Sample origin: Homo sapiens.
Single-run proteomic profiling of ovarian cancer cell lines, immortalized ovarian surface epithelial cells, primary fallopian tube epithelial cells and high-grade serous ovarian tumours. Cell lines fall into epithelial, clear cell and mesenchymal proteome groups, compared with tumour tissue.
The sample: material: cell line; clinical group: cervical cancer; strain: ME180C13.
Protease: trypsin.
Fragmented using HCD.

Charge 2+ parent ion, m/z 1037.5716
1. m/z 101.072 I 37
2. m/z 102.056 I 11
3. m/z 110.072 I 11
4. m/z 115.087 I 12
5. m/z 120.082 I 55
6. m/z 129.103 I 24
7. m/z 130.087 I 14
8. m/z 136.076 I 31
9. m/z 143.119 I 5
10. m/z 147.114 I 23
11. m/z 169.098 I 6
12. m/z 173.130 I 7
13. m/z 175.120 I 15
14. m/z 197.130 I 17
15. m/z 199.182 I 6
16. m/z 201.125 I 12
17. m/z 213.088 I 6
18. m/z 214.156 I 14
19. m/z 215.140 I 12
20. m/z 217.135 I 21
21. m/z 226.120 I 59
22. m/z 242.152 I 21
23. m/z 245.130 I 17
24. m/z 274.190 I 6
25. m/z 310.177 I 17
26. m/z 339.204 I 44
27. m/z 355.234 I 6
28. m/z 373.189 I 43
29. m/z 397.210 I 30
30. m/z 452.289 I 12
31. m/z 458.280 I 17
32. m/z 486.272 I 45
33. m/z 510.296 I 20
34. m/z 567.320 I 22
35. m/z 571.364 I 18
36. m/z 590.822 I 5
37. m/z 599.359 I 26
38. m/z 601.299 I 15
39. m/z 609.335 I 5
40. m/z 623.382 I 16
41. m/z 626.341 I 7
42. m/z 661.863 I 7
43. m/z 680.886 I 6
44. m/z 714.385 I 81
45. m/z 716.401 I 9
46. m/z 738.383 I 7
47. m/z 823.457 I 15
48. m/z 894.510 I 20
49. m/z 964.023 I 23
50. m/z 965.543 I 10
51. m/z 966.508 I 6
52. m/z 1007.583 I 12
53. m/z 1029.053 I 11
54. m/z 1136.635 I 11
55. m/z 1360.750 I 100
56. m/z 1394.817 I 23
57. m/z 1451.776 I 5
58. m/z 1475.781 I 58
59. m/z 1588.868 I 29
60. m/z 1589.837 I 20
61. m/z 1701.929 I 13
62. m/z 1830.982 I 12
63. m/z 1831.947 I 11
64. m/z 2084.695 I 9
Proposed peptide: FPQLLDPQQLAAEILSYK
Estimated confidence: 99%
Lower-ranked matches: n/a
Chemical formula: C97H152N22O28; Precursor error: +6.7 ppm; Neutral mass: 2073.129 Da; Residues whose order the peaks leave open: P7-Q9, A12-E13
Annotation:
1. m/z 101.072 I 37 = Q immonium
2. m/z 102.056 I 11 = E immonium
3. m/z 110.072 I 11 = ?
4. m/z 115.087 I 12 = ?
5. m/z 120.082 I 55 = F immonium
6. m/z 129.103 I 24 = y1-H2O
7. m/z 130.087 I 14 = y1-NH3
8. m/z 136.076 I 31 = Y immonium
9. m/z 143.119 I 5 = ?
10. m/z 147.114 I 23 = y1
11. m/z 169.098 I 6 = ?
12. m/z 173.130 I 7 = internal LS-CO
13. m/z 175.120 I 15 = ?
14. m/z 197.130 I 17 = ?
15. m/z 199.182 I 6 = ?
16. m/z 201.125 I 12 = internal LS
17. m/z 213.088 I 6 = internal DP
18. m/z 214.156 I 14 = internal QL-CO
19. m/z 215.140 I 12 = ?
20. m/z 217.135 I 21 = a2
21. m/z 226.120 I 59 = internal PQ
22. m/z 242.152 I 21 = internal QL
23. m/z 245.130 I 17 = b2
24. m/z 274.190 I 6 = ?
25. m/z 310.177 I 17 = y2
26. m/z 339.204 I 44 = internal PQL
27. m/z 355.234 I 6 = internal QLL
28. m/z 373.189 I 43 = b3
29. m/z 397.210 I 30 = y3
30. m/z 452.289 I 12 = internal PQLL
31. m/z 458.280 I 17 = a4
32. m/z 486.272 I 45 = b4
33. m/z 510.296 I 20 = y4
34. m/z 567.320 I 22 = internal PQLLD
35. m/z 571.364 I 18 = a5
36. m/z 590.822 I 5 = ?
37. m/z 599.359 I 26 = b5
38. m/z 601.299 I 15 = ?
39. m/z 609.335 I 5 = internal PQQLAA
40. m/z 623.382 I 16 = y5
41. m/z 626.341 I 7 = ?
42. m/z 661.863 I 7 = ?
43. m/z 680.886 I 6 = y12²⁺
44. m/z 714.385 I 81 = b6
45. m/z 716.401 I 9 = ?
46. m/z 738.383 I 7 = y13²⁺
47. m/z 823.457 I 15 = y7
48. m/z 894.510 I 20 = y8
49. m/z 964.023 I 23 = y17²⁺
50. m/z 965.543 I 10 = ?
51. m/z 966.508 I 6 = ?
52. m/z 1007.583 I 12 = y9
53. m/z 1029.053 I 11 = prec-NH3²⁺
54. m/z 1136.635 I 11 = ?
55. m/z 1360.750 I 100 = y12
56. m/z 1394.817 I 23 = ?
57. m/z 1451.776 I 5 = b13
58. m/z 1475.781 I 58 = y13
59. m/z 1588.868 I 29 = y14
60. m/z 1589.837 I 20 = ?
61. m/z 1701.929 I 13 = y15
62. m/z 1830.982 I 12 = ?
63. m/z 1831.947 I 11 = ?
64. m/z 2084.695 I 9 = ?